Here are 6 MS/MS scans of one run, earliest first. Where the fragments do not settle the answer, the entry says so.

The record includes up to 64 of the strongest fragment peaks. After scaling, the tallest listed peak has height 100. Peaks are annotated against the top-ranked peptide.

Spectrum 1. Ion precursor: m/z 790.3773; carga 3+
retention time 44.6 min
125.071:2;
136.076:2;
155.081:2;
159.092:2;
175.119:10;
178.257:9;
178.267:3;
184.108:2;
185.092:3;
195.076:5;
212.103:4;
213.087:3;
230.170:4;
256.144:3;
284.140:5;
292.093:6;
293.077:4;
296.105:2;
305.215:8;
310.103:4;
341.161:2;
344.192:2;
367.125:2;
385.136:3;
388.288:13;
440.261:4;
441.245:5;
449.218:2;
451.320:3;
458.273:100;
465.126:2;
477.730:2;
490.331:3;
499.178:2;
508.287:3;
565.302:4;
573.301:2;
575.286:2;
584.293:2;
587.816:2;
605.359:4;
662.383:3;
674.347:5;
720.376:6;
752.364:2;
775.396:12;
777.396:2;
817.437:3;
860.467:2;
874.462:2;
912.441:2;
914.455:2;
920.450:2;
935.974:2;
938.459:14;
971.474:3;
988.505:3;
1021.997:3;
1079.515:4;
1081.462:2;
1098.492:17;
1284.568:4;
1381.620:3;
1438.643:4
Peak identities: y1 +R = 175.12 | y4 +PSV = 458.27 | y5 +D = 573.30 | y6 +T = 674.35 | y7 +T = 775.40 | y8 +Y = 938.46 | y9 +C[+57.0215] = 1098.49 | y10 +W = 1284.57 | y11 +P = 1381.62 | y12 +G = 1438.64 | y13^2 +K[+304.2071] = 935.97 | y15^2 +GD = 1022.00 | y16^2 +D = 1079.52 | y17^3 +P = 752.36 | b2 +NP = 212.10 | b5 +DGD = 499.18 | b7 +K[+304.2071]G = 988.51 | y3-NH3 = 344.19 | y4-H2O = 440.26 | y4-NH3 = 441.25 | y8-H2O = 920.45 | y9-NH3 = 1081.46 | b2-NH3 = 195.08 | b3-NH3 = 310.10 | b4-NH3 = 367.13 | b6-NH3 = 914.46 | b7-NH3 = 971.47 | a2 = 184.11 | internal GP = 155.08 | internal PS = 185.09 | internal PD = 213.09 | internal PW-CO = 256.14 | internal PW = 284.14 | internal GPW = 341.16 | internal PDGD = 385.14 | internal K[+304.2071]G = 490.33 | internal GDK[+304.2071] = 605.36 | internal GDK[+304.2071]G = 662.38 | internal PDGDK[+304.2071] = 817.44 | internal PDGDK[+304.2071]G = 874.46 | immonium Y = 136.08 | immonium W = 159.09 | whole tag = 305.22
Peptide call: NPDGDK[+304.2071]GPWC[+57.0215]YTTDPSVR
ID confidence: 99%
Theoretical neutral mass: 2368.1078 Da
Backbone bonds with an ion: 14 of 17
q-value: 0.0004
Source protein: Plasminogen (Plg, P20918)
Location: 428-445

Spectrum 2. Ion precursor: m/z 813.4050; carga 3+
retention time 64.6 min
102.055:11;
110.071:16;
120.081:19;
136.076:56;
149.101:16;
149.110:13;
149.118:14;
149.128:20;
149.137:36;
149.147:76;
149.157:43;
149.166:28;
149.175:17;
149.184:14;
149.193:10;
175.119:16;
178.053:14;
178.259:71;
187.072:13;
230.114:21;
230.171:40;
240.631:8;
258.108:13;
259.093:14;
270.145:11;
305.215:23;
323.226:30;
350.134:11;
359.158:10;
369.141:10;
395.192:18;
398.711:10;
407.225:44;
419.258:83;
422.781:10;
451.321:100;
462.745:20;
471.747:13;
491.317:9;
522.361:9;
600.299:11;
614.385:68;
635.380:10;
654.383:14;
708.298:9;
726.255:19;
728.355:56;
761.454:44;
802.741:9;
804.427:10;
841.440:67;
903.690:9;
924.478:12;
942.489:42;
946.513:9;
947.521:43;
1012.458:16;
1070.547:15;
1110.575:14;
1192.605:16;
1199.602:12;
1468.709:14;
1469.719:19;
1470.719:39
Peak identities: y1 +K[+304.2071] = 451.32 | y2 +Y = 614.39 | y3 +F = 761.45 | y5 +GE = 947.52 | y6 +Y = 1110.58 | b1 +[+304.2071]-N = 419.26 | b4 +PDD[-18.0106] = 728.36 | b5 +I = 841.44 | b6 +T = 942.49 | b7 +Q = 1070.55 | b6-H2O = 924.48 | internal EYG = 350.13 | internal TQE = 359.16 | immonium E = 102.06 | immonium F = 120.08 | immonium Y = 136.08 | whole tag = 305.22
Peptide call: [+304.2071]-NPDD[-18.0106]ITQEEYGEFYK[+304.2071]
ID confidence: 45%
Could also be: [+304.2071]-NPD[-18.0106]DITQEEYGEFYK[+304.2071] (confidence 45%)
Source protein: Heat shock protein HSP 90-beta (Hsp90ab1, P11499)
Location: 292-306

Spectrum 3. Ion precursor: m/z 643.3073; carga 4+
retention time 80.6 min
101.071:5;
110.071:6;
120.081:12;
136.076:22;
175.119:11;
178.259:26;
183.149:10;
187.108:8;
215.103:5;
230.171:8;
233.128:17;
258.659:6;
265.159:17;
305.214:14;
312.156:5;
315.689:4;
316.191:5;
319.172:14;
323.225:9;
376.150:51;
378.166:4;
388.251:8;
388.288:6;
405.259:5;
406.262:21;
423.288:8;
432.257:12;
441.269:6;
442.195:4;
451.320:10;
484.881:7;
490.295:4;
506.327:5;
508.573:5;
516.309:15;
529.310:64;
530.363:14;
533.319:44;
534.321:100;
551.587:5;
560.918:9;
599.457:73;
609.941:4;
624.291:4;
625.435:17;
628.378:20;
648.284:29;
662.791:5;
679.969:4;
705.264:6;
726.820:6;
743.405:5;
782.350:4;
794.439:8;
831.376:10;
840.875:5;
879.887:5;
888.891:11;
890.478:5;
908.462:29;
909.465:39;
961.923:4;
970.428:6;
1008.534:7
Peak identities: y1 +R = 175.12 | y3 +GS = 319.17 | y4 +I = 432.26 | y5 +P = 529.31 | y5^2 = 265.16 | y6 +V = 628.38 | y7 +D = 743.41 | y8 +F = 890.48 | y14^2 = 831.38 | y15^2 +D = 888.89 | y16^2 +Y = 970.43 | b1 +[+304.2071]-T = 406.26 | b2 +Q = 534.32 | b4 +PY = 794.44 | b5 +D = 909.47 | b6 +V = 1008.53 | y15-H2O^2 = 879.89 | b2-H2O = 516.31 | a2 = 506.33 | internal DV-CO = 187.11 | internal DV = 215.10 | internal DVP = 312.16 | internal PYD = 376.15 | internal YDV = 378.17 | immonium Q = 101.07 | immonium F = 120.08 | immonium Y = 136.08 | whole tag = 305.21
Peptide call: [+304.2071]-TQPYDVYDQVEFDVPIGSR with a calcium ion in place of two protons (+37.947 Da); the site is not settled
ID confidence: 90%
Source protein: NADH dehydrogenase [ubiquinone] iron-sulfur protein 2, mitochondrial (Ndufs2, Q91WD5)
Location: 305-323

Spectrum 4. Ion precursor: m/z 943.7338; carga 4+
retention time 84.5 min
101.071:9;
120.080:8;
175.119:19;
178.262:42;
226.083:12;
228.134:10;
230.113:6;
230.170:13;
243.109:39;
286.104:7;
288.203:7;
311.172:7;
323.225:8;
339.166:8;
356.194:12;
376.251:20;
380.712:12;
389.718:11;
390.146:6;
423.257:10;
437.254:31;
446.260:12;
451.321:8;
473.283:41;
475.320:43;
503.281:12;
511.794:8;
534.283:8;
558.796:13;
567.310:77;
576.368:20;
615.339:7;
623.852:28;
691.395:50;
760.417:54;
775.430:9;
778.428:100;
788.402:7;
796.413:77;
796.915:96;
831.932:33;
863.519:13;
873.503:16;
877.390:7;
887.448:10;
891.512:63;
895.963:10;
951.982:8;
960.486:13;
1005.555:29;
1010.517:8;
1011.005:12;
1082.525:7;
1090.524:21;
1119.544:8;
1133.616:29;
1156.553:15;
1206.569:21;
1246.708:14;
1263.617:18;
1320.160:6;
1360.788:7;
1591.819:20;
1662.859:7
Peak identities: y1 +R = 175.12 | y2 +L = 288.20 | y4 +NA = 473.28 | y7 +EC[+57.0215]D = 877.39 | y11 = 1591.82 | y11^2 = 796.41 | y12 +A = 1662.86 | y12^2 = 831.93 | y13^2 +Q = 895.96 | y14^2 +Q[+0.9840] = 960.49 | y15^2 +T = 1011.01 | y17^2 +MC[+57.0215] = 1156.55 | y19^2 +IT = 1263.62 | y20^2 +L = 1320.16 | b1 +[+304.2071]-A = 376.25 | b2 +V = 475.32 | b3 +T = 576.37 | b4 +D = 691.40 | b5 +S = 778.43 | b6 +I = 891.51 | b7 +N = 1005.56 | b8 +Q = 1133.62 | b9 +L = 1246.71 | y13-NH3^2 = 887.45 | b5-H2O = 760.42 | b6-H2O = 873.50 | a6 = 863.52 | internal IN = 228.13 | internal NQ = 243.11 | internal INQ = 356.19 | immonium Q = 101.07 | y11^2+i = 796.92
Peptide call: [+304.2071]-AVTDSINQLITMC[+57.0215]TQ[+0.9840]QAPGQK[+304.2071]EC[+57.0215]DNALR
ID confidence: 50%
Could also be: [+304.2071]-AVTDSINQLITMC[+57.0215]TQQAPGQK[+304.2071]EC[+57.0215]DNALR at M+1 (confidence 30%); [+304.2071]-AVTDSINQLITMC[+57.0215]TQQ[+0.9840]APGQK[+304.2071]EC[+57.0215]DNALR (confidence 5%)
Source protein: Talin-1 (Tln1, P26039)
Location: 1341-1368

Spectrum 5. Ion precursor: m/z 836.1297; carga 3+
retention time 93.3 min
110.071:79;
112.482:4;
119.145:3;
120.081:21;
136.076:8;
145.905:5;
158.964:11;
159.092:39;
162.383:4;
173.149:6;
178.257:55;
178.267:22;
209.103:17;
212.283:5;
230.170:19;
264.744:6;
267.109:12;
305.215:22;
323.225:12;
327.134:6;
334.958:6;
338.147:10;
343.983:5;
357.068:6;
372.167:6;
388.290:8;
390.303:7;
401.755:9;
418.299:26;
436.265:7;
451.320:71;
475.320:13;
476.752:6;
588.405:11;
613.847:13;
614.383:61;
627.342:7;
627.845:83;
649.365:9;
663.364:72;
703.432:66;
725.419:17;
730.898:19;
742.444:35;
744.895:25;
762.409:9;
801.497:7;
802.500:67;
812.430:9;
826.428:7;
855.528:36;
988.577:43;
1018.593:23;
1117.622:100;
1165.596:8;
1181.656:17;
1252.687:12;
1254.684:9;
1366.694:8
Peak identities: y1 +K[+304.2071] = 451.32 | y2 +Y = 614.38 | y3 +Q = 742.44 | y4 +L = 855.53 | y5 +Y = 1018.59 | y6 +Y = 1181.66 | y7 +A = 1252.69 | b1 +[+304.2071]-L = 418.30 | b2 +G = 475.32 | b3 +I = 588.41 | b4 +D = 703.43 | b5 +V = 802.50 | b6 +W = 988.58 | b7 +E = 1117.62 | b8 +H = 1254.68 | b8^2 = 627.85 | b9^2 +A = 663.36 | b10^2 +Y = 744.90 | b11^2 +Y = 826.43 | y3-NH3 = 725.42 | a1 = 390.30 | internal HA = 209.10 | internal EH = 267.11 | internal YY = 327.13 | internal EHA = 338.15 | internal HAY = 372.17 | immonium H = 110.07 | immonium Y = 136.08 | immonium W = 159.09 | whole tag = 305.22
Peptide call: [+304.2071]-LGIDVWEHAYYLQYK[+304.2071]
ID confidence: 99%
Theoretical neutral mass: 2505.3553 Da
Backbone bonds with an ion: 14 of 14
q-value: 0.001
Source protein: Superoxide dismutase [Mn], mitochondrial (Sod2, P09671)
Location: 180-194

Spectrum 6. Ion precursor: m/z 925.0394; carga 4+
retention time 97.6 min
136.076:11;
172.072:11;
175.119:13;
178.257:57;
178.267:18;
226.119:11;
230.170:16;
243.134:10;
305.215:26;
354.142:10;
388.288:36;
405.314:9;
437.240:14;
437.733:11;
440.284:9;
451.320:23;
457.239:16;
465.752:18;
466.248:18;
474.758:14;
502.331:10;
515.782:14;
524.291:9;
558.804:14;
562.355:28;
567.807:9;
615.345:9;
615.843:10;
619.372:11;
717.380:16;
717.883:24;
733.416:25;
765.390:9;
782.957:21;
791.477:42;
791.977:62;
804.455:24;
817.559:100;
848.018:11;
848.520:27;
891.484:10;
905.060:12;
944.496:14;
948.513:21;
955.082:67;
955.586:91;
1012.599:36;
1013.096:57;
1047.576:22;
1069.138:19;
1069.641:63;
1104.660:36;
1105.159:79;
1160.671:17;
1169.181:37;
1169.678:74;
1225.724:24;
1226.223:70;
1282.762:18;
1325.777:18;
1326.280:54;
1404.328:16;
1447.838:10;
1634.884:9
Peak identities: y1 +R = 175.12 | y4 +K[+304.2071]PL = 817.56 | y11^2 = 791.48 | y12^2 +L = 848.02 | y14^2 +TI = 955.08 | y15^2 +D = 1012.60 | y16^2 +L = 1069.14 | y17^2 +A = 1104.66 | y18^2 +E = 1169.18 | y19^2 +L = 1225.72 | y21^2 +SL = 1325.78 | b2 +K[+304.2071]E = 562.36 | b3 +G = 619.37 | b4 +N = 733.42 | b5 +A = 804.46 | b6 +S = 891.48 | b7 +G = 948.51 | b7^2 = 474.76 | b8 +V = 1047.58 | b8^2 = 524.29 | b9^2 +S = 567.81 | y11-NH3^2 = 782.96 | y18-NH3^2 = 1160.67 | b6-H2O^2 = 437.24 | b6-NH3^2 = 437.73 | b7-H2O^2 = 465.75 | b7-NH3^2 = 466.25 | b8-NH3^2 = 515.78 | b9-H2O^2 = 558.80 | b10-H2O^2 = 615.35 | b10-NH3^2 = 615.84 | a1 = 405.31 | internal GN = 172.07 | internal LE = 243.13 | whole tag = 305.22 | y11^2+i = 791.98 | y14^2+i = 955.59 | y15^2+i = 1013.10 | y17^2+i = 1105.16 | y18^2+i = 1169.68 | y21^2+i = 1326.28
Peptide call: K[+304.2071]EGNASGVSLLEALDTILPPTRPTDK[+304.2071]PLR
ID confidence: 99%
Theoretical neutral mass: 3696.1071 Da
Backbone bonds with an ion: 18 of 28
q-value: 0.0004
Source protein: Elongation factor 1-alpha 2 (Eef1a2, P62631)
Location: 219-247

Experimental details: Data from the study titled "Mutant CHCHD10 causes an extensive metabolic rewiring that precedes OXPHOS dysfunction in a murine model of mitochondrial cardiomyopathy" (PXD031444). Organism(s): Mus musculus. Recorded for this sample: material: heart. Digestion was done with trypsin. For these measurements the instrument was Orbitrap Fusion Lumos and fragmentation was done by HCD.